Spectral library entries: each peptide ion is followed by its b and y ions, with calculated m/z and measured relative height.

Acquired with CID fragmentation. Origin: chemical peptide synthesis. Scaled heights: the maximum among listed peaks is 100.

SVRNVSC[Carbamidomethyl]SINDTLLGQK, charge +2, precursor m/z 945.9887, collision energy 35
332.193  13 (y3),
343.209  5 (b3),
445.277  14 (y4),
457.252  4 (b4),
502.253  1 (b9²⁺),
556.320  9 (b5),
558.361  8 (y5),
559.275  3 (b10²⁺),
616.788  2 (b11²⁺),
624.816  2 (y11²⁺),
643.352  8 (b6),
659.409  64 (y6),
667.312  7 (b12²⁺),
668.332  3 (y12²⁺),
723.854  6 (b13²⁺),
774.436  9 (y7),
780.396  5 (b14²⁺),
803.383  11 (b7),
808.907  5 (b15²⁺),
852.939  13 (y15²⁺),
872.936  5 (b16²⁺),
888.479  22 (y8),
890.415  12 (b8),
902.473  6 (y16²⁺),
1001.563  4 (y9),
1003.499  22 (b9),
1088.595  8 (y10),
1117.542  16 (b10),
1232.569  100 (b11),
1248.625  8 (y11),
1333.616  16 (b12),
1335.657  16 (y12),
1434.726  3 (y13),
1446.701  40 (b13),
1548.769  6 (y14),
1559.785  56 (b14),
1616.806  16 (b15),
1744.865  10 (b16)

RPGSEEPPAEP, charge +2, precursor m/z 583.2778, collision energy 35
245.113  7 (y2),
254.161  36 (b2),
316.150  12 (y3),
377.180  5 (b7²⁺),
398.215  1 (b4),
413.203  100 (y4),
425.706  27 (b8²⁺),
461.225  3 (b9²⁺),
510.256  94 (y5),
525.746  9 (b10²⁺),
527.257  2 (b5),
656.300  4 (b6),
753.353  88 (b7),
768.341  6 (y7),
850.405  18 (b8),
912.395  33 (y9),
921.442  3 (b9),
1050.485  3 (b10)

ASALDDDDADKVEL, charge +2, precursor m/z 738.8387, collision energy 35
261.145  8 (y2),
343.198  4 (b4),
360.213  3 (y3),
458.225  6 (b5),
488.308  9 (y4),
510.230  1 (y9²⁺),
559.236  13 (b11²⁺),
567.743  2 (y10²⁺),
573.251  8 (b6),
603.335  8 (y5),
608.770  24 (b12²⁺),
624.286  13 (y11²⁺),
659.804  29 (y12²⁺),
673.291  99 (b13²⁺),
674.372  91 (y6),
688.278  6 (b7),
703.320  3 (y13²⁺),
789.399  6 (y7),
803.305  7 (b8),
874.342  8 (b9),
904.426  8 (y8),
989.369  19 (b10),
1019.453  13 (y9),
1117.464  35 (b11),
1134.480  19 (y10),
1216.533  100 (b12),
1247.564  7 (y11),
1318.601  1 (y12),
1345.575  7 (b13)

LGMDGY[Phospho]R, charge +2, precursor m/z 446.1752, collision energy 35
171.113  13 (b2),
175.119  3 (y1),
302.153  7 (b3),
361.122  72 (y5²⁺),
389.633  14 (y6²⁺),
417.180  34 (b4),
418.149  64 (y2),
474.202  2 (b5),
475.170  56 (y3),
590.197  100 (y4),
717.231  1 (b6),
721.237  50 (y5),
778.259  97 (y6)

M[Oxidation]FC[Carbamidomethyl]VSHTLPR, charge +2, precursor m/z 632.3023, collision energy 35
272.172  18 (y2),
295.111  8 (b2),
355.701  2 (y6²⁺),
385.256  12 (y3),
389.654  1 (b6²⁺),
440.178  2 (b7²⁺),
455.142  13 (b3),
485.250  20 (y8²⁺),
486.303  21 (y4),
545.246  3 (b9²⁺),
554.210  6 (b4),
558.785  6 (y9²⁺),
623.362  100 (y5),
641.242  1 (b5),
710.394  36 (y6),
778.301  7 (b6),
809.463  19 (y7),
879.349  8 (b7),
969.493  17 (y8),
992.433  17 (b8),
1089.486  3 (b9),
1116.562  4 (y9)

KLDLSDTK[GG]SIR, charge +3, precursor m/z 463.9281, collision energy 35
175.119  12 (y1),
242.186  3 (b2),
288.203  17 (y2),
309.190  29 (y4²⁺),
357.213  12 (b3),
359.714  96 (y5²⁺),
375.235  100 (y3),
387.206  5 (b7²⁺),
417.227  13 (y6²⁺),
470.297  9 (b4),
508.275  16 (b8²⁺),
517.285  25 (y8²⁺),
551.791  5 (b9²⁺),
557.329  9 (b5),
574.799  16 (y9²⁺),
608.333  7 (b10²⁺),
617.373  18 (y4),
631.341  26 (y10²⁺),
672.356  52 (b6),
718.421  4 (y5),
773.404  14 (b7),
833.448  3 (y6),
920.480  3 (y7)

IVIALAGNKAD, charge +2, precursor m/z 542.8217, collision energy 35
205.082  9 (y2),
213.160  9 (b2),
326.244  6 (b3),
333.177  4 (y3),
397.281  18 (b4),
436.745  9 (y9²⁺),
440.784  50 (b9²⁺),
447.220  12 (y4),
476.303  100 (b10²⁺),
486.280  10 (y10²⁺),
504.241  61 (y5),
510.365  42 (b5),
575.278  34 (y6),
581.402  42 (b6),
638.424  8 (b7),
688.362  17 (y7),
752.466  5 (b8),
759.400  14 (y8),
872.484  18 (y9),
880.561  56 (b9),
951.599  30 (b10),
971.552  2 (y10)

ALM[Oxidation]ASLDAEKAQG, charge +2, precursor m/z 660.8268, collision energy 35
275.135  3 (y3),
302.158  3 (y6²⁺),
332.164  6 (b3),
403.230  16 (y4),
490.233  13 (b5),
523.763  6 (b10²⁺),
532.273  19 (y5),
559.282  39 (b11²⁺),
568.766  52 (y11²⁺),
603.317  26 (b6),
623.311  100 (b12²⁺),
625.308  23 (y12²⁺),
718.344  26 (b7),
831.421  16 (y8),
918.453  26 (y9),
989.490  6 (y10),
1046.519  13 (b10),
1117.556  23 (b11)

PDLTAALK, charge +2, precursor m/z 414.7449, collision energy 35
147.113  10 (y1),
201.639  4 (y4²⁺),
213.087  54 (b2),
252.163  2 (y5²⁺),
260.197  9 (y2),
308.705  2 (y6²⁺),
326.171  16 (b3),
331.234  8 (y3),
366.219  2 (y7²⁺),
402.271  18 (y4),
427.219  5 (b4),
498.256  5 (b5),
503.319  47 (y5),
569.293  15 (b6),
616.403  100 (y6),
682.377  7 (b7),
731.430  69 (y7)

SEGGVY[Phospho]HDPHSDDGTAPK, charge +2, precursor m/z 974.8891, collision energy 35
315.203  2 (y3),
430.193  2 (b5),
473.272  16 (y5),
570.252  3 (y11²⁺),
588.299  12 (y6),
673.223  3 (b6),
681.243  3 (b12²⁺),
703.326  5 (y7),
738.757  1 (b13²⁺),
760.296  5 (y13²⁺),
767.268  2 (b14²⁺),
790.358  9 (y8),
810.282  11 (b7),
817.791  7 (b15²⁺),
838.341  3 (y15²⁺),
853.310  7 (b16²⁺),
866.852  29 (y16²⁺),
901.836  3 (b17²⁺),
925.309  100 (b8),
927.417  8 (y9),
931.373  5 (y17²⁺),
1022.362  3 (b9),
1024.469  89 (y10),
1139.496  8 (y11),
1159.420  7 (b10),
1246.453  1 (b11),
1276.555  10 (y12),
1361.479  13 (b12),
1476.506  23 (b13),
1519.585  2 (y13),
1533.528  3 (b14),
1634.575  1 (b15),
1705.613  7 (b16)

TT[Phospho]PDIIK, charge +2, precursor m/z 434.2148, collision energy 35
147.113  5 (y1),
260.197  6 (y2),
283.069  31 (b2),
293.184  4 (y5²⁺),
373.281  8 (y3),
380.122  1 (b3),
383.691  2 (y6²⁺),
495.149  4 (b4),
585.361  100 (y5),
608.233  5 (b5),
721.317  2 (b6),
766.375  3 (y6)

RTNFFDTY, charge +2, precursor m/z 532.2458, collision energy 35
182.081  27 (y1),
258.156  3 (b2),
283.129  23 (y2),
333.672  2 (b5²⁺),
372.199  5 (b3),
391.185  3 (b6²⁺),
398.156  15 (y3),
441.709  50 (b7²⁺),
519.267  36 (b4),
545.224  13 (y4),
666.336  37 (b5),
692.293  8 (y5),
781.363  38 (b6),
806.336  3 (y6),
882.410  100 (b7)

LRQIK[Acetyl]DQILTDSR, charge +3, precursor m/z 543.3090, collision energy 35
262.151  10 (y2),
296.158  3 (y5²⁺),
341.224  5 (b5²⁺),
352.701  3 (y6²⁺),
377.178  8 (y3),
398.251  6 (b3),
416.730  1 (y7²⁺),
462.767  20 (b7²⁺),
474.243  2 (y8²⁺),
478.226  35 (y4),
511.335  5 (b4),
519.309  100 (b8²⁺),
559.296  3 (y9²⁺),
575.851  36 (b9²⁺),
591.310  64 (y5),
626.375  11 (b10²⁺),
681.441  4 (b5),
683.888  12 (b11²⁺),
704.394  11 (y6),
727.404  1 (b12²⁺),
796.468  2 (b6),
832.452  2 (y7),
924.526  7 (b7),
947.479  3 (y8),
1037.610  4 (b8)